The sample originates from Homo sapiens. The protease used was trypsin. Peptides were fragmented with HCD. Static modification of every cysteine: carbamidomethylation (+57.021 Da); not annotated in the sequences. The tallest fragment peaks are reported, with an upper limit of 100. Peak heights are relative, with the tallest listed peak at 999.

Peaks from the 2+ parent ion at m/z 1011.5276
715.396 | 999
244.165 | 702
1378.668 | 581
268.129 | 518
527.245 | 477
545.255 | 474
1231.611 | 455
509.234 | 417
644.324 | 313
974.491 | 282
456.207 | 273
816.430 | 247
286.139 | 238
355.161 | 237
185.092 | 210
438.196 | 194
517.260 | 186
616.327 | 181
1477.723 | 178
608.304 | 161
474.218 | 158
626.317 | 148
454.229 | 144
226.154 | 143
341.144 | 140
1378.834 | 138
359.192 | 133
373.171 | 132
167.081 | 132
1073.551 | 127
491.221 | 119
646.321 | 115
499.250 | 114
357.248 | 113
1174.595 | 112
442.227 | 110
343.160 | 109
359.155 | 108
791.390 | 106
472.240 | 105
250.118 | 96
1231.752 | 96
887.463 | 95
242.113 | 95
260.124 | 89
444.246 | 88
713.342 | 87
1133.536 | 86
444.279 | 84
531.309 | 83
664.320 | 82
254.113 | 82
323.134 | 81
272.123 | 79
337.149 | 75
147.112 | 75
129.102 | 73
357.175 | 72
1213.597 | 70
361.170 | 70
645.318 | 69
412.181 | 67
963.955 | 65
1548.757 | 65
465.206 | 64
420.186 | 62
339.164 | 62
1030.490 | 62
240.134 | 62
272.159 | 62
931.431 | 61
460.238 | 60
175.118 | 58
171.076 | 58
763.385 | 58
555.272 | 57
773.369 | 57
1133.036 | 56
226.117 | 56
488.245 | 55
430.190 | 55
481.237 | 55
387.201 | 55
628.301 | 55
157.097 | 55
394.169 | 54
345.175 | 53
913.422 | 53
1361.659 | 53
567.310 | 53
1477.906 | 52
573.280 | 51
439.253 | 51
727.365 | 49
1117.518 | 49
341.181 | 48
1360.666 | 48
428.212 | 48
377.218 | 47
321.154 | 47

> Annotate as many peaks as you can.
147.112 [y1+], 244.165 [y2+], 357.248 [y3+], 444.279 [y4+], 531.309 [y5+], 715.396 [y7+], 616.327 [y13++], 185.092 [b2+], 286.139 [b3+], 373.171 [b4+], 474.218 [b5+], 545.255 [b6+], 644.324 [b7+], 791.390 [b8+], 129.102 [y1-H2O+], 226.154 [y2-H2O+], 816.430 [y17-H2O++], 167.081 [b2-H2O+], 268.129 [b3-H2O+], 355.161 [b4-H2O+], 456.207 [b5-H2O+], 527.245 [b6-H2O+], 626.317 [b7-H2O+], 157.097 [a2+], 345.175 [a4+], 517.260 [a6+], 242.113 [int(STA-H2O)], 254.113 [int(PSS-H2O)], 260.124 [int(STA)], 272.123 [int(PSS)], 272.159 [int(TAV)], 357.175 [int(SATP)], 359.155 [int(PSSS)], 359.192 [int(STAV)], 361.170 [int(TSTA)], 472.240 [int(PSSSL)]

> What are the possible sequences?
PSTSTAVFGTVSATPSSSLPK
How sure: 99%
Not ruled out: none

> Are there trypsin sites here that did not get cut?
Zero.

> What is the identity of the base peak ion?
The identity of the m/z 715.396 peak is y7+: the last 7 residues (PSSSLPK), charge 1+.

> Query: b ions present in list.
b2, b3, b4, b5, b6, b7 and b8.

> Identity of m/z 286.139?
That's b3+ at m/z 286.139, in other words the first 3 residues (PST), charge 1+.